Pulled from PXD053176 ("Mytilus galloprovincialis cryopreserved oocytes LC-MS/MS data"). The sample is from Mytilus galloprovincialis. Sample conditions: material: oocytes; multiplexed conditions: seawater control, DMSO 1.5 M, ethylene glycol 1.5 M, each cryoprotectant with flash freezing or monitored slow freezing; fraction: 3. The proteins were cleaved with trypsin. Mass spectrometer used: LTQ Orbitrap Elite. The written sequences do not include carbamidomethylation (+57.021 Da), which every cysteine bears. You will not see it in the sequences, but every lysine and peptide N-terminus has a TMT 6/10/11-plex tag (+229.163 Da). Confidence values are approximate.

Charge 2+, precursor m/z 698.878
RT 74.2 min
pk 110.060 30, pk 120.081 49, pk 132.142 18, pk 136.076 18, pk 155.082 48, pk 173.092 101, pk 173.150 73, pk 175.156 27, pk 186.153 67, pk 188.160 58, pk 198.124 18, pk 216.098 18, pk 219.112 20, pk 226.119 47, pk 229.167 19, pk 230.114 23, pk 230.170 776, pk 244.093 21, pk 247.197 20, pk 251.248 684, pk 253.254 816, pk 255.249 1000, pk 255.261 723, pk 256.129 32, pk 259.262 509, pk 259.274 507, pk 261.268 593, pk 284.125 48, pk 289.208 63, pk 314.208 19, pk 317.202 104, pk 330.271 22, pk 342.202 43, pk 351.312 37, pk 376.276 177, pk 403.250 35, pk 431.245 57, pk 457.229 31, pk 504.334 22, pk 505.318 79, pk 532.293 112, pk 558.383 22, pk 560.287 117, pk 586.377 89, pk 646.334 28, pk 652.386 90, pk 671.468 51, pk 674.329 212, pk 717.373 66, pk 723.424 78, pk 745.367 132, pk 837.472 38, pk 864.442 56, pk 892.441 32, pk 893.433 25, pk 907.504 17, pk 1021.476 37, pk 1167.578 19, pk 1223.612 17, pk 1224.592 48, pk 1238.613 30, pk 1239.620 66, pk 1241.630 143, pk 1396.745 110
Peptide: SNENAFEK
Match confidence: confident
Mods: only the fixed ones; Formula: C55[13C]8H99N13[15N]2O20; Intensity explained: 28%; Bond coverage: 7 of 7; Organism: Mytilus galloprovincialis
Peak labels:
120.081  immonium F
230.170  cleaved tag
289.208  a1
317.202  b1
376.276  y1
403.250  a2
431.245  b2
505.318  y2
532.293  a3
560.287  b3
646.334  a4
652.386  y3
674.329  b4
717.373  a5
723.424  y4
745.367  b5
837.472  y5
864.442  a6
892.441  b6
1021.476  b7
1396.745  precursor